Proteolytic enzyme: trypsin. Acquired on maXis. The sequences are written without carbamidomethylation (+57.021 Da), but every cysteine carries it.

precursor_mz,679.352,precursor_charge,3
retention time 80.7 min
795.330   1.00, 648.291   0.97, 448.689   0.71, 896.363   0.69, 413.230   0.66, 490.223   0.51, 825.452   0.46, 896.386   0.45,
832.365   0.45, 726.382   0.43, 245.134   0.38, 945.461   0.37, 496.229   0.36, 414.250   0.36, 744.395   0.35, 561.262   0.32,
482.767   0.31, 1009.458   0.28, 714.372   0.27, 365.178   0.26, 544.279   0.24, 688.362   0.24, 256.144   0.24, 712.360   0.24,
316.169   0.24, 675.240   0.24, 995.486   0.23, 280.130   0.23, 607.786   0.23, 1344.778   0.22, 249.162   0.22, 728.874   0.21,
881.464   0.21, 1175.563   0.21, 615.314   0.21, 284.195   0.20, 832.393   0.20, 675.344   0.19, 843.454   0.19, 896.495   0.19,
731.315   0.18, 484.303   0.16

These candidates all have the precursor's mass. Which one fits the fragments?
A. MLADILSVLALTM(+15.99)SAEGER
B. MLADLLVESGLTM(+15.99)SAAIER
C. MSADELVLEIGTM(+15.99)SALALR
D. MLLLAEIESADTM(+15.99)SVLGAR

Best fit: A

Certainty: secure
Assigned peaks:
m/z 245.134: b2
m/z 284.195: internal VLA
m/z 316.169: b3
m/z 448.689: y8++
m/z 490.223: y4
m/z 496.229: y9-H2O++
m/z 544.279: b5
m/z 561.262: y5
m/z 648.291: y6
m/z 726.382: b7-H2O
m/z 744.395: b7
m/z 795.330: y7
m/z 825.452: b8-H2O
m/z 843.454: b8
m/z 896.386: y8
m/z 945.461: y9-CH4SO
m/z 1009.458: y9
m/z 1175.563: y11-H2O